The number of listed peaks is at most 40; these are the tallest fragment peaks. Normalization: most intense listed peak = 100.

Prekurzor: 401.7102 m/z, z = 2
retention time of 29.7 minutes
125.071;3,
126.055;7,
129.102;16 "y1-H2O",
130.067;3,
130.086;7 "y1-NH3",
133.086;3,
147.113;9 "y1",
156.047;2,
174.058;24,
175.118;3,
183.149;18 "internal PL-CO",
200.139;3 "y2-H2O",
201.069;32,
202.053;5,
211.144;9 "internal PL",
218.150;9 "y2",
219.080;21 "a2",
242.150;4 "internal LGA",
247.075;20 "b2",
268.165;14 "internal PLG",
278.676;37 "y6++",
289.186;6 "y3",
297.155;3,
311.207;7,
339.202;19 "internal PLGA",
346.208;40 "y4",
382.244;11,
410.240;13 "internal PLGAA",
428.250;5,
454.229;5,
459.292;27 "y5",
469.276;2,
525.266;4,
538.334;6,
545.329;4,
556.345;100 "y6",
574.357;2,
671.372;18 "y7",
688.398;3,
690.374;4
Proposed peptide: MDPLGAAK [0.99]
Modified residues: none; Formula: C34H59N9O11S; Calculated monoisotopic mass: 801.4055 Da; Intensity explained: 74%; From protein: 3-galactosyl-N-acetylglucosaminide 4-alpha-L-fucosyltransferase FUT3 (FUT3, P21217); Position in protein: 1-8; Organism: Homo sapiens; Observed mass: 801.406 Da; Residues the ladder does not order: none

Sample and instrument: Sample origin: Homo sapiens. Digestion of the proteins employed trypsin. The fragments were produced by HCD.